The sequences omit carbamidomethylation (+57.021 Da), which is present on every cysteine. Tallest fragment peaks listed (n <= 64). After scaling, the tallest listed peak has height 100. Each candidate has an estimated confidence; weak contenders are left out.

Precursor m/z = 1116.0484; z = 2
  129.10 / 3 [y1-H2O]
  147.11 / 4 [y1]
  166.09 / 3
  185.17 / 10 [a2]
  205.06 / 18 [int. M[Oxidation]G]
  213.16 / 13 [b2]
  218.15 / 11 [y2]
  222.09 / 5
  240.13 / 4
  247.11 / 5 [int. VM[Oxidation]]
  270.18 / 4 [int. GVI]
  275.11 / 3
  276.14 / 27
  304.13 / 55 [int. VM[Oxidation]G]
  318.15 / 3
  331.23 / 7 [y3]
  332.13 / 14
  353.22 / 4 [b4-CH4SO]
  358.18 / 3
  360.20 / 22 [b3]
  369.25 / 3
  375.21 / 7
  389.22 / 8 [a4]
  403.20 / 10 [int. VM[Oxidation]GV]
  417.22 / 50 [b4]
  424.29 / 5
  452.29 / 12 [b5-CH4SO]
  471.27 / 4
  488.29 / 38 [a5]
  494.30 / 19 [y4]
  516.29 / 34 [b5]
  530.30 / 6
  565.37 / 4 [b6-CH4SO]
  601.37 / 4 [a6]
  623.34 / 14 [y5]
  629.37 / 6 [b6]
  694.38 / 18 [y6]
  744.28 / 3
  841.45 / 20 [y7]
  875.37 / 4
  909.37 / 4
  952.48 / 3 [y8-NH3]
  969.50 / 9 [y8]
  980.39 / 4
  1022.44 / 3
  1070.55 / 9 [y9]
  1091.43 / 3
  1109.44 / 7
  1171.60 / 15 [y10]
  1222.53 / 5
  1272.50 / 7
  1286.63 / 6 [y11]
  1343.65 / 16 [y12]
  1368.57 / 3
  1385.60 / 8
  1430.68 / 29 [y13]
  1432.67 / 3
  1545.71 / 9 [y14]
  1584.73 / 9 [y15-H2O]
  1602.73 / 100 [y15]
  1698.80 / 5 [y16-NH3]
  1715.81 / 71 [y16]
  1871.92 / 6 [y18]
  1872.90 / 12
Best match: LVM[Oxidation]GVIGDSGDTTQFAEYIAK
Est. probability: 99%
Theoretical neutral mass: 2230.0828 Da; Precursor mass error: -0.2 ppm; Bonds covered: 19 of 20; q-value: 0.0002; Protein match: Proteasome subunit beta (LOC113495660, A0A7E5VPQ2); Position in protein: 47-67; Precursor neutral mass: 2230.082 Da; Residues the ladder does not order: L1-V2

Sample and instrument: Organisms in this study: Spodoptera frugiperda and Trichoplusia ni. The sample: strain: High Five; material: cells; extract: tryptic peptides, high pH reversed-phase prefractionated; method: MaxQuant Andromeda peak list, HCD FTMS. The digestion used trypsin. Note that fragments of known charge are reported as if singly charged.